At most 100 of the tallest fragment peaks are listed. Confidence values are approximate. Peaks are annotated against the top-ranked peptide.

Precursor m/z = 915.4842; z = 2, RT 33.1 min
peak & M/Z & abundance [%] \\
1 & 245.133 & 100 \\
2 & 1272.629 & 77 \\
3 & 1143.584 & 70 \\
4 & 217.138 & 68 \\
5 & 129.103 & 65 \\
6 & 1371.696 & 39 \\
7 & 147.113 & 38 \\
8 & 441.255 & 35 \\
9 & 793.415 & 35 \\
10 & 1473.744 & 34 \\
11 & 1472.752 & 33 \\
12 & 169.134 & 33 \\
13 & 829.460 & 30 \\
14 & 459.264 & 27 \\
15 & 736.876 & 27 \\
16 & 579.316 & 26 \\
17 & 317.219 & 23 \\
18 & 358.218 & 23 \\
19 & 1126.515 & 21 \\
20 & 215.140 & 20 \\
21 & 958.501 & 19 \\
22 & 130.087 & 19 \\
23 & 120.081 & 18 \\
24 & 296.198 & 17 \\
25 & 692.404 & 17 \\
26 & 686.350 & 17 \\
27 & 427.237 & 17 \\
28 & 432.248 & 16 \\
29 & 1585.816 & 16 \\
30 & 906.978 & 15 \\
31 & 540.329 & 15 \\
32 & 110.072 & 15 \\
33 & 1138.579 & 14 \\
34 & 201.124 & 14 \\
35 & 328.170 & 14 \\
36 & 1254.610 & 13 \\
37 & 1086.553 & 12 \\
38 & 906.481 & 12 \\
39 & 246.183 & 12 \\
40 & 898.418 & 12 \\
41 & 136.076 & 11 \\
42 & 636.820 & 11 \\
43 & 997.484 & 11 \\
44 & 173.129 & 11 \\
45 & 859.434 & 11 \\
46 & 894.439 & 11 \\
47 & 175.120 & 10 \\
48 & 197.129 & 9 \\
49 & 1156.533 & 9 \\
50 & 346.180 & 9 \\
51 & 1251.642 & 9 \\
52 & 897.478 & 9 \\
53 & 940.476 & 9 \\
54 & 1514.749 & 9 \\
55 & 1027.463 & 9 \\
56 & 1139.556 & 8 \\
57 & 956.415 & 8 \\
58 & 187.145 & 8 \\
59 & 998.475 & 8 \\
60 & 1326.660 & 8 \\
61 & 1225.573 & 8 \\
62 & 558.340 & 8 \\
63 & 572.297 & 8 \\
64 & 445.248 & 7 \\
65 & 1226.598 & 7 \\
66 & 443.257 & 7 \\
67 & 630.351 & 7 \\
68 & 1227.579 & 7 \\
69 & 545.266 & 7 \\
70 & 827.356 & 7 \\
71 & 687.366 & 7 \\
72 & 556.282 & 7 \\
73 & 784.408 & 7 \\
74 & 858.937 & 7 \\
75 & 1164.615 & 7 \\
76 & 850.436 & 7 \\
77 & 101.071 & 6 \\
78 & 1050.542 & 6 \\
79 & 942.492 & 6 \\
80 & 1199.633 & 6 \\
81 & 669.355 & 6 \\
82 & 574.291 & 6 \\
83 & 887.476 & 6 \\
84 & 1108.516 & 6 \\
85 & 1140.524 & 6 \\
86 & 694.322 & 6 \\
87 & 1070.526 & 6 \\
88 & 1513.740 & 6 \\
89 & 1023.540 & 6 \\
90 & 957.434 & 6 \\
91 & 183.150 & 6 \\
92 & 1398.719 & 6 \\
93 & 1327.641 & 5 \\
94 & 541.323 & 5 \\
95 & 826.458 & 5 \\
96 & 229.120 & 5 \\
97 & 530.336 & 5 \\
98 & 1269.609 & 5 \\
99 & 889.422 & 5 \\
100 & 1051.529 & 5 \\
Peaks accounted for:
- 147.113: y1 +K
- 246.183: y2 +V
- 317.219: y3 +A
- 432.248: y4 +D
- 579.316: y5 +F
- 692.404: y6 +L
- 829.460: y7 +H
- 958.501: y8 +E
- 1086.553: y9 +Q
- 1143.584: y10 +G
- 572.297: y10^2+
- 1272.629: y11 +E
- 636.820: y11^2+
- 1371.696: y12 +V
- 686.350: y12^2+
- 1472.752: y13 +T
- 736.876: y13^2+
- 1585.816: y14 +L
- 793.415: y14^2+
- 858.937: y15^2+ +M
- 245.133: b2 +LM
- 358.218: b3 +L
- 459.264: b4 +T
- 558.340: b5 +V
- 1251.642: b11
- 1398.719: b12 +F
- 1513.740: b13 +D
- 129.103: y1-H2O
- 130.087: y1-NH3
- 1254.610: y11-H2O
- 784.408: y14-H2O^2+
- 850.436: y15-NH3^2+
- 441.255: b4-H2O
- 540.329: b5-H2O
- 217.138: a2
- 530.336: a5
- 906.481: prec-H2O^2+
- 906.978: prec-NH3^2+
- 173.129: TV-CO internal
- 187.145: LT-CO internal
- 197.129: LT-H2O internal
- 201.124: TV internal
- 215.140: LT internal
- 229.120: VE internal
- 328.170: MLT-H2O internal
- 346.180: MLT internal
- 445.248: MLTV internal
- 101.071: Q immonium
- 110.072: H immonium
- 120.081: F immonium
- 859.434: y15^2+ 13C
- 1473.744: y13 13C
- 1514.749: b13 13C
Candidate sequences:
1) LMLTVEGQEHLFDAVK - very high, 99%
Chemical formula: C82H132N20O25S; Monoisotopic mass: 1828.9393 Da; Precursor mass error: +7.9 ppm; Intensity explained: 74%; Cleavages seen: 15 of 15; From protein: Acetolactate synthase small subunit (ilvN-1, Q72EF2); Protein positions: 46-61; Taxon: Nitratidesulfovibrio vulgaris; Stretches of unproven order: none

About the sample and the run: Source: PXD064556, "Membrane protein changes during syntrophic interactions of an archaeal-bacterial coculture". Species in the dataset: Nitratidesulfovibrio vulgaris str. Hildenborough and Methanococcus maripaludis S2. Recorded for this sample: material: whole cells; medium: CCMA medium, anaerobic, 37 °C; time: stationary phase. Proteolysis: trypsin. Note that the data were acquired on Orbitrap Exploris 480 with HCD fragmentation.